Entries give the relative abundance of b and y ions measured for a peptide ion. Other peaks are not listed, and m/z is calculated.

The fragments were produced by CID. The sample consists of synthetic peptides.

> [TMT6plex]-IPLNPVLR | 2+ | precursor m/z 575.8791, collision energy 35
175.119	3	y_1
343.254	41	b_1
484.324	4	y_4
553.391	3	b_3
598.367	2	y_5
667.434	18	b_4
711.451	1	y_6
808.504	100	y_7
863.555	7	b_6
976.639	7	b_7

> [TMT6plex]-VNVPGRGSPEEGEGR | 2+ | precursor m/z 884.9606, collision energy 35
329.239	14	b_1
361.183	2	y_3
418.204	67	y_4
443.282	38	b_2
455.277	2	b_7²⁺
498.793	2	b_8²⁺
542.350	53	b_3
547.247	63	y_5
565.763	2	y_11²⁺
611.841	19	b_10²⁺
614.289	3	y_12²⁺
639.403	4	b_4
663.823	9	y_13²⁺
676.290	18	y_6
696.424	6	b_5
704.873	7	b_12²⁺
720.845	13	y_14²⁺
769.394	23	b_13²⁺
773.342	28	y_7
797.905	29	b_14²⁺
852.525	83	b_6
860.374	23	y_8
909.547	5	b_7
917.396	37	y_9
996.579	14	b_8
1073.497	2	y_10
1093.632	2	b_9
1222.674	79	b_10
1227.571	22	y_12
1326.640	3	y_13
1351.717	100	b_11
1408.738	5	b_12
1440.683	7	y_14
1537.781	80	b_13
1594.802	20	b_14

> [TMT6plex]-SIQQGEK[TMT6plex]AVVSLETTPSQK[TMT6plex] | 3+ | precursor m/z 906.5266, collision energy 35
317.202	2	b_1
344.713	2	y_4²⁺
376.276	10	y_1
430.286	4	b_2
504.334	6	y_2
558.345	4	b_3
591.366	5	y_3
615.366	17	b_7²⁺
650.885	28	b_8²⁺
659.874	1	y_10²⁺
686.403	14	b_4
688.419	100	y_4
700.419	65	b_9²⁺
709.409	1	y_11²⁺
743.425	3	b_5
749.953	46	b_10²⁺
789.467	24	y_5
793.469	28	b_11²⁺
850.011	23	b_12²⁺
872.468	15	b_6
890.514	30	y_6
914.533	40	b_13²⁺
923.556	8	y_13²⁺
965.057	23	b_14²⁺
988.077	3	y_14²⁺
1015.580	57	b_15²⁺
1016.588	14	y_15²⁺
1019.557	23	y_7
1080.617	4	y_16²⁺
1107.623	4	b_17²⁺
1132.641	10	y_8
1144.647	6	y_17²⁺
1171.652	10	b_18²⁺
1201.189	7	y_18²⁺
1219.673	24	y_9
1229.725	2	b_7
1300.763	3	b_8
1318.742	14	y_10
1399.831	3	b_9
1417.810	4	y_11
1488.847	2	y_12
1498.899	3	b_10
1828.058	1	b_13

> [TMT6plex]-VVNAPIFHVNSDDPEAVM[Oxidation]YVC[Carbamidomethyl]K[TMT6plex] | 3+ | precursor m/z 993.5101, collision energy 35
329.239	2	b_1
376.276	4	y_1
428.307	2	b_2
536.306	12	y_2
542.350	2	b_3
554.329	10	b_8²⁺
603.863	15	b_9²⁺
613.387	8	b_4
635.375	7	y_3
660.885	7	b_10²⁺
671.341	6	y_9²⁺
704.401	3	b_11²⁺
710.440	2	b_5
761.914	20	b_12²⁺
798.438	14	y_4
819.428	100	b_13²⁺
823.524	10	b_6
867.954	3	b_14²⁺
886.905	4	y_13²⁺
932.476	18	b_15²⁺
936.439	3	y_14²⁺
945.474	12	y_5
967.994	21	b_16²⁺
970.592	18	b_7
1017.528	18	b_17²⁺
1044.542	8	y_6
1078.503	3	y_16²⁺
1091.046	4	b_18²⁺
1107.651	5	b_8
1115.579	7	y_7
1172.578	6	b_19²⁺
1183.572	3	y_18²⁺
1206.720	5	b_9
1222.112	6	b_20²⁺
1244.622	3	y_8
1276.112	2	y_20²⁺
1302.127	4	b_21²⁺
1325.646	2	y_21²⁺
1341.674	42	y_9
1456.701	8	y_10
1522.822	2	b_12
1571.728	2	y_11
1637.849	6	b_13
1658.760	2	y_12
1772.803	5	y_13

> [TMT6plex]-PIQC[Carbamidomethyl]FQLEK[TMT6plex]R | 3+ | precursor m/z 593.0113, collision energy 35
175.119	4	y_1
266.692	27	y_2²⁺
331.213	3	y_3²⁺
387.755	3	y_4²⁺
440.307	14	b_2
451.785	2	y_5²⁺
525.319	7	y_6²⁺
532.377	11	y_2
568.366	23	b_3
605.334	5	y_7²⁺
661.419	6	y_3
669.364	20	y_8²⁺
725.906	14	y_9²⁺
728.396	22	b_4
774.503	100	y_4
801.958	42	b_9²⁺
875.465	8	b_5
902.562	1	y_5
1003.523	9	b_6
1049.630	2	y_6
1116.607	3	b_7
1209.661	2	y_7
1245.650	13	b_8
1337.720	1	y_8

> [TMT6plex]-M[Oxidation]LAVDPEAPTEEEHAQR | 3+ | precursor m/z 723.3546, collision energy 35
303.178	2	y_2
374.215	4	y_3
377.206	1	b_1
449.704	1	y_7²⁺
490.290	2	b_2
500.228	2	y_8²⁺
511.274	6	y_4
548.755	53	y_9²⁺
561.327	5	b_3
584.273	32	y_10²⁺
640.316	5	y_5
660.395	12	b_4
697.321	100	y_12²⁺
754.834	1	y_13²⁺
769.359	7	y_6
775.422	66	b_5
897.924	2	b_14²⁺
898.401	8	y_7
933.443	2	b_15²⁺
997.472	4	b_16²⁺
999.449	5	y_8
1001.518	12	b_7
1072.555	19	b_8
1096.502	31	y_9
1167.539	3	y_10

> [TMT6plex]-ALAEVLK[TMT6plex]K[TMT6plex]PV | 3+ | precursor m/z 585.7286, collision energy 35
215.139	7	y_2
301.207	40	b_1
414.291	37	b_2
465.331	27	y_4²⁺
485.328	27	b_3
521.873	40	y_5²⁺
571.407	100	y_6²⁺
572.397	40	y_3
592.394	33	b_7²⁺
614.371	60	b_4
635.929	27	y_7²⁺
671.447	63	y_8²⁺
713.440	33	b_5
727.989	87	y_9²⁺
771.023	17	b_8²⁺
826.524	23	b_6
929.655	13	y_4
1042.739	7	y_5
1183.781	7	b_7

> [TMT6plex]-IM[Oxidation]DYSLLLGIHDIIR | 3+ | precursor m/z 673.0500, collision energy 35
327.190	16	y_5²⁺
343.254	8	b_1
383.732	8	y_6²⁺
401.287	11	y_3
412.243	22	y_7²⁺
468.785	19	y_8²⁺
490.290	3	b_2
516.314	27	y_4
525.327	14	y_9²⁺
581.869	11	y_10²⁺
605.317	14	b_3
625.385	5	y_11²⁺
653.373	54	y_5
706.917	11	y_12²⁺
751.418	16	b_11²⁺
764.430	5	y_13²⁺
766.457	19	y_6
768.380	8	b_4
808.931	8	b_12²⁺
823.478	100	y_7
837.948	22	y_14²⁺
855.412	14	b_5
865.473	11	b_13²⁺
922.016	19	b_14²⁺
936.562	38	y_8
968.496	51	b_6
1049.647	5	y_9
1081.580	27	b_7
1194.664	5	b_8
1251.686	8	b_9
1364.770	5	b_10

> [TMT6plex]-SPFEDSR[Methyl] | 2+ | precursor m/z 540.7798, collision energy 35
189.135	3	y_1
276.167	72	y_2
317.202	6	b_1
391.194	3	y_3
561.323	1	b_3
690.366	5	b_4
764.357	8	y_6
805.393	100	b_5
892.425	4	b_6

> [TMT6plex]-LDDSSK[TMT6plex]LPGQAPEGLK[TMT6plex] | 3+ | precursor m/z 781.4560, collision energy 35
343.254	8	b_1
376.276	22	y_1
386.742	4	y_5²⁺
422.260	3	y_6²⁺
458.281	26	b_2
489.360	7	y_2
514.801	1	y_8²⁺
546.381	31	y_3
552.819	36	b_6²⁺
563.327	16	y_9²⁺
573.308	67	b_3
609.361	89	b_7²⁺
619.869	7	y_10²⁺
657.887	8	b_8²⁺
660.340	5	b_4
675.424	9	y_4
686.398	17	b_9²⁺
747.372	6	b_5
750.427	100	b_10²⁺
785.946	3	b_11²⁺
798.498	6	y_11²⁺
834.472	2	b_12²⁺
842.014	9	y_12²⁺
843.514	30	y_6
885.530	90	y_13²⁺
898.993	25	b_13²⁺
927.504	7	b_14²⁺
943.043	34	y_14²⁺
971.572	6	y_7
984.046	14	b_15²⁺
1000.557	18	y_15²⁺
1028.594	18	y_8
1104.630	8	b_6
1125.646	56	y_9
1217.714	19	b_7
1238.731	4	y_10
1314.767	1	b_8
1371.788	1	b_9
1499.847	2	b_10
1570.884	4	b_11

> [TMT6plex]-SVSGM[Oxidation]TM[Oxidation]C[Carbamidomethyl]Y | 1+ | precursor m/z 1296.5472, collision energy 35
416.271	31	b_2
489.147	4	y_3
503.303	46	b_3
560.324	37	b_4
590.195	6	y_4
707.360	46	b_5
737.230	2	y_5
794.252	5	y_6
808.407	54	b_6
881.284	23	y_7
955.443	41	b_7
980.352	18	y_8
1115.473	100	b_8

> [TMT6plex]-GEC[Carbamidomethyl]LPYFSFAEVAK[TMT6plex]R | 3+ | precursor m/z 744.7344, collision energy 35
287.192	5	b_1
302.211	2	y_3²⁺
351.745	21	y_4²⁺
416.234	21	b_2
451.785	7	y_6²⁺
525.319	9	y_7²⁺
532.377	7	y_2
568.835	17	y_8²⁺
576.265	34	b_3
603.414	21	y_3
642.369	28	y_9²⁺
689.349	100	b_4
702.482	21	y_4
772.427	88	y_11²⁺
786.402	2	b_5
828.969	16	y_12²⁺
831.525	17	y_5
902.562	26	y_6
908.984	36	y_13²⁺
949.465	43	b_6
973.506	9	y_14²⁺
1029.542	88	b_14²⁺
1049.630	10	y_7
1096.533	16	b_7
1136.662	19	y_8
1183.566	12	b_8
1283.731	9	y_9
1330.634	5	b_9
1401.671	3	b_10
1446.794	3	y_10
1530.714	7	b_11
1543.847	19	y_11
1629.782	3	b_12
1700.819	2	b_13